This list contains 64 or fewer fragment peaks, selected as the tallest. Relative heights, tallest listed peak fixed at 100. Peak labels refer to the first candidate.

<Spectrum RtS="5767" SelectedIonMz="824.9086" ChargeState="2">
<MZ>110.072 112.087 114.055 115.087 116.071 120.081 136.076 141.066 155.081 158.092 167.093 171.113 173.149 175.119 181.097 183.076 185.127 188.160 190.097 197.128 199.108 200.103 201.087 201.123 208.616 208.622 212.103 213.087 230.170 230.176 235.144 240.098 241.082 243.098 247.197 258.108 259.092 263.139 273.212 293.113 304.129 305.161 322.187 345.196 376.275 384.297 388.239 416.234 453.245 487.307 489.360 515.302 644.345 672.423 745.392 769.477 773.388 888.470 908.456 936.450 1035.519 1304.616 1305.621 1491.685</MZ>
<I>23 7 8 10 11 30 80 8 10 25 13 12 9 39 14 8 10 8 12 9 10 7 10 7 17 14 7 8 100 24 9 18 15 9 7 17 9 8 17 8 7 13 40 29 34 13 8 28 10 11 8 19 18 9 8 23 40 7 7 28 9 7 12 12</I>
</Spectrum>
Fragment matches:
m/z 175.12: y1+
m/z 322.19: y2+
m/z 1304.62: y10+
m/z 345.20: b1+
m/z 416.23: b2+
m/z 515.30: b3+
m/z 644.35: b4+
m/z 773.39: b5+
m/z 936.45: b6+
m/z 1035.52: b7+
m/z 158.09: y1-NH3+
m/z 305.16: y2-NH3+
m/z 388.24: a2+
m/z 487.31: a3+
m/z 745.39: a5+
m/z 908.46: a6+
m/z 112.09: Imm-R-NH3
m/z 120.08: Imm-F
m/z 136.08: Imm-Y
m/z 230.17: tag ion
Assignment: [+229.1629]-N[+0.9840]AVEEYVYEFR 0.99
Modifications: a TMT 6/10/11-plex tag on the N-terminus and deamidation on N1
Formula: C73[13C]4H110N15[15N]O24
Monoisotopic mass: 1647.7983 Da
Error: +2.6 ppm
Explained intensity: 51%
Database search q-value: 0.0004
Species: Homo sapiens

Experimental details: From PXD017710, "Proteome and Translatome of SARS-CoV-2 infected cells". The sample was taken from Homo sapiens. Experimental condition: run type: fraction series; material: cells; fraction: 2. Peptides were generated by digestion with trypsin. Setup: Q Exactive HF, HCD.